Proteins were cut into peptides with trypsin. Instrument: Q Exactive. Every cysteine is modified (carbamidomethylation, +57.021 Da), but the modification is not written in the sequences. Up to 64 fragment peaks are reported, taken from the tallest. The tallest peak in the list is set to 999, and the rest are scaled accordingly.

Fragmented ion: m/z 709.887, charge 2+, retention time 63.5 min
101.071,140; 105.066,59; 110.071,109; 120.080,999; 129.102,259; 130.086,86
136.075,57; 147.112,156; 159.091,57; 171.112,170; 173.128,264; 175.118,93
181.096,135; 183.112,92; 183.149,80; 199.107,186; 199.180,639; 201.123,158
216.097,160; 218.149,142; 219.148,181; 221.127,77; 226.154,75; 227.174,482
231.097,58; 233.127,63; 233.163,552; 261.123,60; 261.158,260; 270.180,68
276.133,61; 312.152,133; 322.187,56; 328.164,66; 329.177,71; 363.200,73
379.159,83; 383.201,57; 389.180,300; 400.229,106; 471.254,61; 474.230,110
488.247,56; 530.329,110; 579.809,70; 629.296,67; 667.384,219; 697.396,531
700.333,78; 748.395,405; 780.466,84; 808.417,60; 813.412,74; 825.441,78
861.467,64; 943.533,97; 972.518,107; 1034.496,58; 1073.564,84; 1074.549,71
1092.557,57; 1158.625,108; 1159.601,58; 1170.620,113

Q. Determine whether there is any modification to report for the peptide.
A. None to report.

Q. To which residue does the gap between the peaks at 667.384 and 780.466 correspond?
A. Taking the difference yields 113.082, in agreement with leucine or isoleucine (L/I), residue mass 113.084.

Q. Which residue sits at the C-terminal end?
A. K, that is, lysine.

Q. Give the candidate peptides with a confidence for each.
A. FLSQYLHALQAK [confident]

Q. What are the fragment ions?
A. immonium Q (101.071); immonium H (110.071); immonium F (120.080); y1-H2O+ (129.102); y1-NH3+ (130.086); immonium Y (136.075); y1+ (147.112); y2-NH3+ (201.123); y2+ (218.149); a2+ (233.163); b2+ (261.158); internal-LHA (322.187); y3-NH3+ (329.177); internal-SQY (379.159); y5+ (530.329); y10++ (579.809); y6+ (667.384); y7+ (780.466); y8+ (943.533); b9+ (1073.564); y10+ (1158.625)
Looks chimeric with: FVPTFQPSLPQR/2 at m/z 708.88, with y1+ (175.118); y3+ (400.229); y6+ (697.396); y8+ (972.518); y10+ (1170.620)